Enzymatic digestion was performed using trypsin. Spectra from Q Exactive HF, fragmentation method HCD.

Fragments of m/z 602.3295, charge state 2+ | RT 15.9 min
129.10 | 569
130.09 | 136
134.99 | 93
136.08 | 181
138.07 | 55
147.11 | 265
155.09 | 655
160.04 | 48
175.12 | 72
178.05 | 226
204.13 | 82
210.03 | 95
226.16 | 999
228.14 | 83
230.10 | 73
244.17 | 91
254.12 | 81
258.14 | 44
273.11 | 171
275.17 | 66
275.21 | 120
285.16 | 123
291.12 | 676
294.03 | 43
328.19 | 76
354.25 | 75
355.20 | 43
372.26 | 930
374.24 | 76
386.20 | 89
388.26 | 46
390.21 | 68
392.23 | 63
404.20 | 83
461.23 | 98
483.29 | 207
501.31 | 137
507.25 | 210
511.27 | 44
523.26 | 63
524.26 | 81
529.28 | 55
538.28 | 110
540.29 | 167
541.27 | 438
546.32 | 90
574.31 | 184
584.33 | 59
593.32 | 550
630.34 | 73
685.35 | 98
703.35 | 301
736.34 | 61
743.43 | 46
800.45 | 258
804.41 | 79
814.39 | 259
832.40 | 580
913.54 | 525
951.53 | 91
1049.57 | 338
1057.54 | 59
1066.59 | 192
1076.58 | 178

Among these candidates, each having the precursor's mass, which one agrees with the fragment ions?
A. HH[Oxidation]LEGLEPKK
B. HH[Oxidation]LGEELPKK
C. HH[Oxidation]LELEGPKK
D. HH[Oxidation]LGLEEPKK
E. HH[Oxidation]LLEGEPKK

D, i.e. HH[Oxidation]LGLEEPKK. Per candidate, the matched b and y ions number 13 for A, 13 for B, 11 for C, 17 for D and 13 for E.

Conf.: 85%
Annotation: {"129.10": "y1-H2O", "130.09": "y1-NH3", "147.11": "y1", "226.16": "PK internal", "273.11": "b2-H2O", "275.21": "y2", "291.12": "b2", "354.25": "y3-H2O", "355.20": "EPK internal", "372.26": "y3", "386.20": "b3-H2O", "404.20": "b3", "461.23": "b4", "483.29": "y4-H2O", "501.31": "y4", "529.28": "b9(2+)", "546.32": "a5", "574.31": "b5", "593.32": "precursor-H2O(2+)", "630.34": "y5", "685.35": "b6-H2O", "703.35": "b6", "743.43": "y6", "800.45": "y7", "814.39": "b7-H2O", "832.40": "b7", "913.54": "y8", "1049.57": "y9-NH3", "1057.54": "b9", "1066.59": "y9"}